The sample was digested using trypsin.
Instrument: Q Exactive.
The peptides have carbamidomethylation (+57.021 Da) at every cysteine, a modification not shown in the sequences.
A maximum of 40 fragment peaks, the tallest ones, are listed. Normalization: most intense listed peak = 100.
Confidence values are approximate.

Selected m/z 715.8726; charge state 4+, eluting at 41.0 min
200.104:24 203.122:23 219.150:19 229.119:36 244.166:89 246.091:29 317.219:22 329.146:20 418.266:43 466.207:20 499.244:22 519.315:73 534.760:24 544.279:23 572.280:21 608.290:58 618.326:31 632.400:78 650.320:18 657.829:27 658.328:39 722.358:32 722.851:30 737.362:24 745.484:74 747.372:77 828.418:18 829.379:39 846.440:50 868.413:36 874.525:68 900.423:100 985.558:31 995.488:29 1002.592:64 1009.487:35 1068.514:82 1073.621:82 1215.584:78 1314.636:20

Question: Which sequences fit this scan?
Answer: YSAIHQEAPAFVEMNVAQEILTTGIK - 99%

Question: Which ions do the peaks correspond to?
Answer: 900.42: b8 | 1073.62: y10 | 1068.51: b10 | 1215.58: b11 | 632.40: y6 | 745.48: y7 | 519.32: y5 | 874.53: y8 | 1002.59: y9 | 608.29: b11^2 | 418.27: y4 | 658.33: b12^2 13C | 829.38: b7 | 229.12: int(VE) | 722.36: b13^2 | 985.56: y9-17 | 246.09: int(MN) | 657.83: b12^2 | 200.10: int(AQ) | 534.76: b10^2 | 544.28: int(PAFVE) | 499.24: b9^2 | 317.22: y3 | 572.28: b5 | 1314.64: b12 | 329.15: int(QEA) | 466.21: int(HQEA)